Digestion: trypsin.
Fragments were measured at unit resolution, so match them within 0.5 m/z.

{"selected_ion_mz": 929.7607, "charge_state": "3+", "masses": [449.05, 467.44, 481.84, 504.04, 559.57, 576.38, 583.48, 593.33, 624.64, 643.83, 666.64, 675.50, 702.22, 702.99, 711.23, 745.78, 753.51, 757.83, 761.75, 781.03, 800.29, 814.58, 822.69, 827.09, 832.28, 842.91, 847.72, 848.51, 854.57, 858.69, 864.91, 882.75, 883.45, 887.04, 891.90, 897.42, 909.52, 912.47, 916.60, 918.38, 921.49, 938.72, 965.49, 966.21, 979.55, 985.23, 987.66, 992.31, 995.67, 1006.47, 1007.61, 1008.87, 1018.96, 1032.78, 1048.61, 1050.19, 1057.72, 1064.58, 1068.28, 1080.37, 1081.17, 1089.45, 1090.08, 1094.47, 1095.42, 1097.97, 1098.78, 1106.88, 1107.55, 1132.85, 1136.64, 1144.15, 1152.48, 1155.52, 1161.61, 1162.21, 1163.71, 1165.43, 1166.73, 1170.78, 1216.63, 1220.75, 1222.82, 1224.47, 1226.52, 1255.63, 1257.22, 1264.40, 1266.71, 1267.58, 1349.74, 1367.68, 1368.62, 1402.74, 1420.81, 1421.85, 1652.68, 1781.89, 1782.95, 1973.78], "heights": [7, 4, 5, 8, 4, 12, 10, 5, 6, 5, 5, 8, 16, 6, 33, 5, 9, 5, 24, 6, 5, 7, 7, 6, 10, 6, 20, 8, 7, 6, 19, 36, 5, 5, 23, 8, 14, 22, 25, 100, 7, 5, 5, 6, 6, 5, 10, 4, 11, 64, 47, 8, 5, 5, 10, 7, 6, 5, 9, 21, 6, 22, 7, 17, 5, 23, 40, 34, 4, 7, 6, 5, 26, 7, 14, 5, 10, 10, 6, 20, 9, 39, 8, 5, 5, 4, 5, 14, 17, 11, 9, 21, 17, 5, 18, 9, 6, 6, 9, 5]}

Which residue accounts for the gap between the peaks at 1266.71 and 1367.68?
Observed 100.97, residue mass 101.05, matched to threonine (T).

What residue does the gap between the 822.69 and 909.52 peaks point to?
Observed difference: 86.83. Matching residue: serine (S). Residue mass: 87.03.

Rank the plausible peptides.
DGFEGSPSAM[+15.9949]VATTPTSEPSFVNLSDK 99%

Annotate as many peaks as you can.
576.38 (y5), 675.50 (y6), 822.69 (y7), 909.52 (y8), 1006.47 (y9), 504.04 (y9++), 1222.82 (y11), 1420.81 (y13), 711.23 (y13++), 761.75 (y14++), 847.72 (y16++), 897.42 (y17++), 593.33 (b6), 995.67 (b10), 1094.47 (b11), 1165.43 (b12), 583.48 (b12++), 1266.71 (b13), 1367.68 (b14), 1652.68 (b17), 827.09 (b17++), 1781.89 (b18), 1106.88 (b22++), 1163.71 (b23++), 1402.74 (y13-H2O), 1349.74 (b14-H2O), 882.75 (b18-H2O++), 1097.97 (y21++ or b22-H2O++), 1007.61 (y9 M+1), 1095.42 (b11 M+1), 1267.58 (b13 M+1), 1368.62 (b14 M+1), 1421.85 (y13 M+1)

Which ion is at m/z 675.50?
You are looking at y6 at m/z 675.50, which corresponds to the last 6 residues (VNLSDK), charge 1+.

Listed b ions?
b6, b10, b11, b12, b13, b14, b17, b18, b22 and b23.

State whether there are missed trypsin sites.
The peptide contains none.